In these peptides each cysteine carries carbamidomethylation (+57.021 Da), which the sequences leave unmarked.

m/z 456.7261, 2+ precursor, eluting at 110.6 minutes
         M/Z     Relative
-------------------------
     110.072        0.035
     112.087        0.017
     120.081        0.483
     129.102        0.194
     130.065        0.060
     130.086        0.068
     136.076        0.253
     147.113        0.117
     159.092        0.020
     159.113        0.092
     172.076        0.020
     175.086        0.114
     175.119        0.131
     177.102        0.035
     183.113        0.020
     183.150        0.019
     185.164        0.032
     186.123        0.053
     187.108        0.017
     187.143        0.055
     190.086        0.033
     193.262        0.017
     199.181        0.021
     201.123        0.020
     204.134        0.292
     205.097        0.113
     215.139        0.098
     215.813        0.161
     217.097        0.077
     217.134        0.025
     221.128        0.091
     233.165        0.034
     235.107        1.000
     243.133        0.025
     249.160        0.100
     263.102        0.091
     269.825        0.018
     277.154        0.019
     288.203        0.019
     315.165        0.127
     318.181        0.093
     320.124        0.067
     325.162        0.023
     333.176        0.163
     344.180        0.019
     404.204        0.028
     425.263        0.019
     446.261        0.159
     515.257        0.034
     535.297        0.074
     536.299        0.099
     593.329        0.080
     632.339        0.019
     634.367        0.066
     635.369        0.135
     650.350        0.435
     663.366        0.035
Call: DFGFLEGK (confident)
Modifications: none; Chemical formula: C43H61N9O13; Monoisotopic mass: 911.4389 Da; Precursor error: -1.4 ppm; Bond coverage: 6 of 7; Stretches of unproven order: D1-F2
Peaks accounted for:
120.081: imm. F
129.102: y1-18
130.086: y1-17
147.113: y1
177.102: int(FG-28)
186.123: y2-18
187.108: y2-17
204.134: y2
205.097: int(FG)
215.139: int(LE-28)
235.107: a2
243.133: int(LE)
263.102: b2
315.165: y3-18
318.181: int(GFL)
320.124: b3
333.176: y3
446.261: y4
593.329: y5
632.339: y6-18
650.350: y6

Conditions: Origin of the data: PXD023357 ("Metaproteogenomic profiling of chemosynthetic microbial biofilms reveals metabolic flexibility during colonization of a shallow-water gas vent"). Recorded for this sample: organism: microbial mat metagenome (Epsilon- and Gammaproteobacteria); material: filamentous microbial biofilm; setting: shallow-water marine gas vent, about 3 m depth; extract: total protein, Laemmli buffer and urea, in-gel trypsin digest; method: label-free nanoLC-MS/MS, C18, Q Exactive HF, data-dependent acquisition. Proteins were digested with trypsin.